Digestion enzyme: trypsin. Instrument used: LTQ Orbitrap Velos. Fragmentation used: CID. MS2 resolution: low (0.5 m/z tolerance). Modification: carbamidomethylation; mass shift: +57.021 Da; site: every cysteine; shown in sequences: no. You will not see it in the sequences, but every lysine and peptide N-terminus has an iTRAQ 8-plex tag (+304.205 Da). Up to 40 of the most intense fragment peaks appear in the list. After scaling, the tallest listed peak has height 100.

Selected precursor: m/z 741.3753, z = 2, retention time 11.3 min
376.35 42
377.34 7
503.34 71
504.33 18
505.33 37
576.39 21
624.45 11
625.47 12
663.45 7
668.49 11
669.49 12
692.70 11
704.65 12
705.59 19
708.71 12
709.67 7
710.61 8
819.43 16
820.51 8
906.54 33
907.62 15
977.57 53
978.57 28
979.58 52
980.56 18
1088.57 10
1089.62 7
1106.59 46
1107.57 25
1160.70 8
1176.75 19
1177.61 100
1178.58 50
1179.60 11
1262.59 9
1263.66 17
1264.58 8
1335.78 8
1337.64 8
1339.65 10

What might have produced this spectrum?
AEASSNDTVGAR
Confidence: secure
Alternative assignments: none

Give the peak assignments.
376.35 [b1] | 377.34 [b1 13C] | 503.34 [y5] | 504.33 [y5 13C] | 505.33 [b2] | 576.39 [b3] | 663.45 [b4] | 819.43 [y8] | 820.51 [y8 13C] | 906.54 [y9] | 907.62 [y9 13C] | 977.57 [y10] | 978.57 [y10 13C] | 979.58 [b7] | 980.56 [b7 13C] | 1088.57 [y11-H2O] | 1106.59 [y11] | 1107.57 [y11 13C]

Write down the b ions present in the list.
b1, b2, b3, b4 and b7.

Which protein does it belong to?
Protein capicua homolog (Cic, A0A8I6APH0, Rattus norvegicus), residues 1600 to 1611 (not unique: other genes encoding it, 1).

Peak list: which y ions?
y5, y8, y9, y10 and y11.